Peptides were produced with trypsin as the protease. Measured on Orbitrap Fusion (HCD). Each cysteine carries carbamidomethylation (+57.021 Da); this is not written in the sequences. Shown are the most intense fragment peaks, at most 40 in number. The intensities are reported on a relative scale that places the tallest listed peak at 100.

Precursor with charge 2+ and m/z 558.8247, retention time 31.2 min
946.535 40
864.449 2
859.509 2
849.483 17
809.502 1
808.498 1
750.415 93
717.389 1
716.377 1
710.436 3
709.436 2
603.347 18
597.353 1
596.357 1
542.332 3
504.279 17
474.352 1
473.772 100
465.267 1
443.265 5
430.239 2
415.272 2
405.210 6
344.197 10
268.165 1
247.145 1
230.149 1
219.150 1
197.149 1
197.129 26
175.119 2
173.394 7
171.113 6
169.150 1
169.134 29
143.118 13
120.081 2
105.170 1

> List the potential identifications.
1. AVPVFVVTER	confident, 99%

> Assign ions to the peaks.
imm(F) (120.08) | a2 (143.12) | VP-CO internal (169.13) | b2 (171.11) | y1 (175.12) | VP internal (197.13) | VF-CO internal (219.15) | VF internal (247.15) | b3 (268.17) | PVF internal (344.20) | y3 (405.21) | VPVF internal (443.27) | y8++ (473.77) | y4 (504.28) | PVFVV internal (542.33) | y5 (603.35) | y6 (750.42) | y7 (849.48) | y8 (946.54)

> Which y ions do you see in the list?
y1, y3, y4, y5, y6, y7 and y8.

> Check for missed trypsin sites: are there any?
It has none.